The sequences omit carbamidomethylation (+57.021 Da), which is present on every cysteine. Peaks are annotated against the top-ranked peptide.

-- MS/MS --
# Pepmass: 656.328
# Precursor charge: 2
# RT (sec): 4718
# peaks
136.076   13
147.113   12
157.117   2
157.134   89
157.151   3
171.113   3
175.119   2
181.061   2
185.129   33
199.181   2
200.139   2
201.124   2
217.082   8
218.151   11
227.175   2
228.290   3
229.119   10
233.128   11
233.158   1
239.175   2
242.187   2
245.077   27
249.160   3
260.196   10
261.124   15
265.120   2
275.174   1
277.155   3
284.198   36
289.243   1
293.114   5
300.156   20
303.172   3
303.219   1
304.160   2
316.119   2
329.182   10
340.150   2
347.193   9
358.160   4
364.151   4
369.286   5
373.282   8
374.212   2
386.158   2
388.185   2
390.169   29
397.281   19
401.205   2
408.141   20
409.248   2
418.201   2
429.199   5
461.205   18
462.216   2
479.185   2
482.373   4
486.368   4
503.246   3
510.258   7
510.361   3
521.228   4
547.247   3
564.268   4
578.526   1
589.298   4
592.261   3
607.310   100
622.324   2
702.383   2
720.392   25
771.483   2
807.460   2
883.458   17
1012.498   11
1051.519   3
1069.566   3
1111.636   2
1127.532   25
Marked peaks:
imm(Y)	136.076
y(1)	147.113
a(2)	157.134
b(2)	185.129
y(2)-H2O	200.139
y(2)-NH3	201.124
internal DE-CO	217.082
y(2)	218.151
internal LD	229.119
internal PY-CO	233.128
internal DE	245.077
internal YL-CO	249.160
internal PY	261.124
internal EY-CO	265.120
internal YL	277.155
internal EY	293.114
b(3)	300.156
y(5)++	304.160
y(3)-H2O	329.182
internal LDE-H2O	340.150
y(3)	347.193
internal LDE	358.160
internal YEA	364.151
internal PYE	390.169
a(4)	401.205
internal DEY	408.141
b(4)	429.199
internal PYEA	461.205
y(4)	510.258
internal LDEY	521.228
y(9)++	564.268
y(5)-H2O	589.298
b(5)	592.261
y(5)	607.310
y(6)-H2O	702.383
y(6)	720.392
y(7)	883.458
y(8)	1012.498
y(9)	1127.532
Peptide matches:
#1 ALDEYLPYEAK, very high
Elemental formula: C61H90N12O20; Monoisotopic mass: 1310.6394 Da; Share of listed intensity explained: 78%; Backbone bonds with an ion: 9 of 10; Observed mass: 1310.641 Da

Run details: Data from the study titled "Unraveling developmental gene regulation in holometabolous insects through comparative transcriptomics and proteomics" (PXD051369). Source species: Bombyx mori. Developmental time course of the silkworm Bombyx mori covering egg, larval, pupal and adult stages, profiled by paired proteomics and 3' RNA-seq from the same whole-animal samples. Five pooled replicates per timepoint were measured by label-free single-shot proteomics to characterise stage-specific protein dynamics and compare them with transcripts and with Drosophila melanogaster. Conditions of this sample: material: whole animal; time: pupa, day 3 post-pupation; stage: pupa. Proteins were cut into peptides with trypsin. MS instrument: Orbitrap Exploris 480 | fragmentation: HCD.